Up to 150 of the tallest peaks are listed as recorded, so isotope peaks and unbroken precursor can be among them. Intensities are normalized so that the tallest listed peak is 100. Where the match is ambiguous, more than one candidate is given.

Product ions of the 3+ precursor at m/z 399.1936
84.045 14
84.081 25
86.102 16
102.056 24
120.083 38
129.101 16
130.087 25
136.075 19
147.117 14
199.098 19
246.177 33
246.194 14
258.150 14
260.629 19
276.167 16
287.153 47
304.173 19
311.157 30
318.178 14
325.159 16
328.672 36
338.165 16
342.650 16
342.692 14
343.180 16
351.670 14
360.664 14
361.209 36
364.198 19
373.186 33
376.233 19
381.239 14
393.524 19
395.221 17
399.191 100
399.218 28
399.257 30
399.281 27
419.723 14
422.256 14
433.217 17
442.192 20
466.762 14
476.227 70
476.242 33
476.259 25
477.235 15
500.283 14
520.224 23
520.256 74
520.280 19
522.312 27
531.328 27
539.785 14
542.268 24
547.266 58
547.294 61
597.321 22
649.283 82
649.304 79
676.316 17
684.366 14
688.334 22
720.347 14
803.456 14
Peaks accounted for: y2 +VK at 246.18 | y3 +D at 361.21 | y4 +D at 476.24 | y5 +A at 547.27 | y6 +E at 676.32 | b2 +FR at 304.17 | b4 +TD at 520.26 | b4(2+) at 260.63 | b5 +E at 649.30 | b6(2+) +A at 360.66 | y1-18 at 129.10 | y1-17 at 130.09 | b2-17 at 287.15 | b6-18(2+) at 351.67 | prec(3+) at 399.19 | E-18 immonium at 84.05 | K-17 immonium at 84.08 | E immonium at 102.06 | F immonium at 120.08
Top candidate: FRTDEADDVK
Match probability: 0.99
Other candidates: none in contention
PTMs: none
Chemical formula: C50H78N14O20
Calculated monoisotopic mass: 1194.5517 Da
Precursor error: +6.1 ppm
Backbone bonds with an ion: 6 of 9
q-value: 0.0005
Source protein: Ribosome quality control complex subunit NEMF (NEMF, O60524)
Residues whose order the peaks leave open: F1-R2, T3-D4, V9-K10

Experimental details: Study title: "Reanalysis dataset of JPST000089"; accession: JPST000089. The sample was sourced from Homo sapiens. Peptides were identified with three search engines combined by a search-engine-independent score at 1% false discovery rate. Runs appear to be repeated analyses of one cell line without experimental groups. Sample details: strain: TIG-120; material: dermal fibroblast cells. Digestion enzyme: trypsin. For these measurements the instrument was TripleTOF 5600.